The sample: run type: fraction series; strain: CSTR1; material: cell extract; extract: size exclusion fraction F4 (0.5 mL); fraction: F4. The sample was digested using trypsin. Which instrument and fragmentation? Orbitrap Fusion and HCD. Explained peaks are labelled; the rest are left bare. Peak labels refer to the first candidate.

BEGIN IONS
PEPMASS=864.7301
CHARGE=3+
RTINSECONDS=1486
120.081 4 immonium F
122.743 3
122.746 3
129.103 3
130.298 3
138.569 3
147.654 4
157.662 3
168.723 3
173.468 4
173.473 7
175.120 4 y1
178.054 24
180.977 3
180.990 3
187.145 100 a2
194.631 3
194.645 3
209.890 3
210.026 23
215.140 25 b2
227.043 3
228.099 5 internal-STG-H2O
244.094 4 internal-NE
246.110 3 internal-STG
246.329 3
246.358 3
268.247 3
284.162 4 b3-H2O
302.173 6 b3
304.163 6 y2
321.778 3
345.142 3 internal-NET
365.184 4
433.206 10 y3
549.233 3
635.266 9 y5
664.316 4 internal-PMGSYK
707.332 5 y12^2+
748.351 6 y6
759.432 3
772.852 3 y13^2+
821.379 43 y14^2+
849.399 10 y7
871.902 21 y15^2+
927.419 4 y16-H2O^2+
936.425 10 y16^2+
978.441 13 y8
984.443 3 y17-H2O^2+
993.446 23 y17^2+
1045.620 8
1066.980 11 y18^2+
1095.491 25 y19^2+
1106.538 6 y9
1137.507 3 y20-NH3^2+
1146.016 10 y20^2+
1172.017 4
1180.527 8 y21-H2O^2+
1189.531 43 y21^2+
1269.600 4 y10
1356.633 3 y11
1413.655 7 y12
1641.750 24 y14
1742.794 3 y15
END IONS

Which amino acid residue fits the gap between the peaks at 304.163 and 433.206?
The residue mass of glutamate (E) is 129.043, which matches the gap of 129.043.

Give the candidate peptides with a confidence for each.
TISTGFNETPMGSYKETLSDEER, 99%

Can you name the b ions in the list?
b2 and b3.

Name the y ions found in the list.
y1, y2, y3, y5, y6, y7, y8, y9, y10, y11, y12, y13, y14, y15, y16, y17, y18, y19, y20 and y21.